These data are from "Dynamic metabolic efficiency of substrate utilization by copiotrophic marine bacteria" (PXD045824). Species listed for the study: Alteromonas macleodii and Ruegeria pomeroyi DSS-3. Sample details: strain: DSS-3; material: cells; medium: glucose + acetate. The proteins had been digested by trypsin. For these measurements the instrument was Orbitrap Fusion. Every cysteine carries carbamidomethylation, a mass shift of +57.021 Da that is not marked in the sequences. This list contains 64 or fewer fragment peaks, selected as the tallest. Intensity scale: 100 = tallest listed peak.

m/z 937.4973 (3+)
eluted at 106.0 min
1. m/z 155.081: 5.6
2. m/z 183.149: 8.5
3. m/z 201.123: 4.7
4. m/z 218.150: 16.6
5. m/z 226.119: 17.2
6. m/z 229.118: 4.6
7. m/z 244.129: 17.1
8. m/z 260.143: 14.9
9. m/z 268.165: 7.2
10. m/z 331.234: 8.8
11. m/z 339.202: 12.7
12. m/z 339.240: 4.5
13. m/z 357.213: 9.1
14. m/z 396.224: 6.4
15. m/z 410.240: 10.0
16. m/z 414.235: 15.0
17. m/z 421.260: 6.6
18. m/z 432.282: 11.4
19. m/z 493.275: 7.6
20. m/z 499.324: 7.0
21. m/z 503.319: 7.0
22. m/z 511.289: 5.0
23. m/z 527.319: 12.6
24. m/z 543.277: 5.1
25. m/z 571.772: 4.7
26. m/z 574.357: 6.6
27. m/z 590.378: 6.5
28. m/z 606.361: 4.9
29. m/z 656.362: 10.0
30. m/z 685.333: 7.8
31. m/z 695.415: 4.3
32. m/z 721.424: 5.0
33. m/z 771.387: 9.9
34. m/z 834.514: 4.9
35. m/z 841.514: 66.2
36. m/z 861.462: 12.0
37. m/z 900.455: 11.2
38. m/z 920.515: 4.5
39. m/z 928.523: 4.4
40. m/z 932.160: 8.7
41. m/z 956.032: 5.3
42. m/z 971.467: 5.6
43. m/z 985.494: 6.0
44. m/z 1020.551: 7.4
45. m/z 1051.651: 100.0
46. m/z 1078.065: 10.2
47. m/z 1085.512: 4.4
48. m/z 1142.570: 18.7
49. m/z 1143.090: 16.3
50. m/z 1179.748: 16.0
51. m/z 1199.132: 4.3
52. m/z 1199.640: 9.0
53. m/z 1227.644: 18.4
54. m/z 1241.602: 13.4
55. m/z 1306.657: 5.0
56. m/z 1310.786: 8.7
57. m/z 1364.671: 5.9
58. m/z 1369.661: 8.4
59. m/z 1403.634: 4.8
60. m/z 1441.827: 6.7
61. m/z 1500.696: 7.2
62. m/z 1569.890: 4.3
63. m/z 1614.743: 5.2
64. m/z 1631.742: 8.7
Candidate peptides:
1) IDKGLEDEANGVQMMKPIPGLAATLAK | high, 99%
Error: -0.6 ppm
Matched intensity: 81%
Backbone bonds with an ion: 21 of 26
Source protein: fructose-bisphosphate aldolase (fda, Q5LS70)
Residues: 104-130
Precursor neutral mass: 2809.470 Da
Order not shown by the fragments: I1-D2, P17-I18, P19-L21, A26-K27
Assigned peaks: 155.081 -> internal-PG | 201.123 -> a2 | 218.150 -> y2 | 229.118 -> b2 | 244.129 -> internal-DK | 260.143 -> internal-MK | 268.165 -> internal-IPG | 331.234 -> y3 | 339.202 -> b3-H2O | 339.240 -> internal-KPI | 357.213 -> b3 | 396.224 -> b4-H2O | 410.240 -> internal-PGLAA | 414.235 -> b4 | 421.260 -> y9++ | 432.282 -> y4 | 499.324 -> a5 | 503.319 -> y5 | 511.289 -> internal-PGLAAT | 527.319 -> b5 | 571.772 -> b11++ | 574.357 -> y6 | 590.378 -> y12++ | 656.362 -> b6 | 685.333 -> b13++ | 721.424 -> y14++ | 771.387 -> b7 | 841.514 -> y9 | 861.462 -> y25+++ | 920.515 -> y18++ | 956.032 -> y19++ | 971.467 -> b9 | 985.494 -> b18++ | 1020.551 -> y20++ | 1051.651 -> y11 | 1078.065 -> y21++ | 1085.512 -> b10 | 1179.748 -> y12 | 1199.132 -> y23++ | 1199.640 -> y23++ iso1 | 1227.644 -> y24++ | 1241.602 -> b12 | 1310.786 -> y13 | 1369.661 -> b13 | 1441.827 -> y14 | 1500.696 -> b14 | 1569.890 -> y15 | 1631.742 -> b15